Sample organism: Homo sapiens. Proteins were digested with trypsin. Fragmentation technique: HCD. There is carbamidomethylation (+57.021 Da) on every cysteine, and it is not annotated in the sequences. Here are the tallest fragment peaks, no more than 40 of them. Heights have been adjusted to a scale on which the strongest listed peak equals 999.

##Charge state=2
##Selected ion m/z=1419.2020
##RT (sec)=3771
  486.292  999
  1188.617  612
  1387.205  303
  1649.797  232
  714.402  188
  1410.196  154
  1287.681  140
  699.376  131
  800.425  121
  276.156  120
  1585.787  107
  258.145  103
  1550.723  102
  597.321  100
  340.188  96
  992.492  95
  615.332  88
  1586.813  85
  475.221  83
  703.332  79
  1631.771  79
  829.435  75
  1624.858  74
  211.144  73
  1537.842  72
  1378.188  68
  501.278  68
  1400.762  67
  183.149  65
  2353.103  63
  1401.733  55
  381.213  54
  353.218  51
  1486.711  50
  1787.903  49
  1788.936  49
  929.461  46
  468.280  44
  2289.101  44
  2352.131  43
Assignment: EVGIEFM(ox)DLYSHLVPVYDVEPLEK
Chance of being right: 0.99
Next best: none close
PTMs: oxidation on M7; Formula: C131H197N27O41S; Calculated mass: 2836.3881 Da; Share of listed intensity explained: 84%; Source protein: Pre-mRNA-processing-splicing factor 8 (PRPF8, Q6P2Q9); Residues: 893-916; Taxon: Homo sapiens; Observed mass: 2836.389 Da; Order not fixed by the main ion series: E1-L9, P15-V16, P21-L22, E23-K24
Fragment assignments:
mz,ion
276.156,y2 +EK
486.292,y4 +PL
615.332,y5 +E
714.402,y6 +V
829.435,y7 +D
992.492,y8 +Y
1188.617,y10 +PV
1287.681,y11 +V
1400.762,y12 +L
1537.842,y13 +H
1624.858,y14 +S
1787.903,y15 +Y
1550.723,b13
1649.797,b14 +V
2352.131,b20
468.280,y4-H2O
597.321,y5-H2O
381.213,b4-H2O
1585.787,b14-CH4SO
1631.771,b14-H2O
258.145,a3
1387.205,prec-CH4SO++
1410.196,prec-H2O++
183.149,int PL-CO
211.144,int PL
340.188,int EPL
475.221,int PVYD
703.332,int PVYDVE